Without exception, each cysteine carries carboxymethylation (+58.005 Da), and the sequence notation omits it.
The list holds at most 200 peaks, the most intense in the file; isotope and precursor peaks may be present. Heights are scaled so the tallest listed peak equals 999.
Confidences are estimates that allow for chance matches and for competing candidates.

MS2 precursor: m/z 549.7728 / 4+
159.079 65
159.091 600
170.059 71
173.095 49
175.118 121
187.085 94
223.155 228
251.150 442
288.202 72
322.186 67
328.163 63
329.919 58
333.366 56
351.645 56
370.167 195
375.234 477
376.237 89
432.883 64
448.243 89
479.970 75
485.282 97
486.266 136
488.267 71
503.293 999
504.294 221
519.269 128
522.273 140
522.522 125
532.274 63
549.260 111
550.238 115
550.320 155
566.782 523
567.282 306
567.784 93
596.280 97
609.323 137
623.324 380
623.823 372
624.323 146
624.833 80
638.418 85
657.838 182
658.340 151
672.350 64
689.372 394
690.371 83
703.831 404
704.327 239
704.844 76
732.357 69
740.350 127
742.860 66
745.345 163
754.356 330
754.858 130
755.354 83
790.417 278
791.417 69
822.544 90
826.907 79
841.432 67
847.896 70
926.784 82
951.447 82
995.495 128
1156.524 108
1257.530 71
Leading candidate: HLACLPREPGLCTWQSLR, 99%
Elemental formula: C95H150N28O28S2
Monoisotopic mass: 2195.0616 Da
Precursor mass error: +0.2 ppm
Matched intensity: 69%
Backbone bonds with an ion: 11 of 17
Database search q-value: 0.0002
Protein: Metalloproteinase inhibitor 1 (TIMP1, P01033)
Protein's organism: Homo sapiens
Precursor neutral mass: 2195.062 Da
Stretches of unproven order: H1-L2, C4-L5, P6-G10
Assigned peaks:
175.118  y1
288.202  y2
375.234  y3
503.293  y4
689.372  y5
790.417  y6
951.447  y7
251.150  b2
322.186  b3
596.280  b5
566.782  b10^2
623.324  b11^2
703.831  b12^2
754.356  b13^2
485.282  y4-H2O
486.266  y4-NH3
672.350  y5-NH3
745.345  b13-H2O^2
223.155  a2
159.091  immonium W
376.237  y3 M+1
504.294  y4 M+1
567.282  b10^2 M+1
567.784  b10^2 M+2
623.823  b11^2 M+1
624.323  b11^2 M+2
690.371  y5 M+1
704.327  b12^2 M+1
754.858  b13^2 M+1
755.354  b13^2 M+2
791.417  y6 M+1

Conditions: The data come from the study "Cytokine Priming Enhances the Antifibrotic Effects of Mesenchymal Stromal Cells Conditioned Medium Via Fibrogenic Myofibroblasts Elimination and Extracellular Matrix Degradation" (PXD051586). The specimen is from Homo sapiens. Conditions of this sample: strain: adipose-derived mesenchymal stromal cells; material: conditioned medium; treatment: none (resting); extract: proteins retained on 3 kDa filter. The proteins were cleaved with trypsin. Instrument for these spectra: Orbitrap Fusion.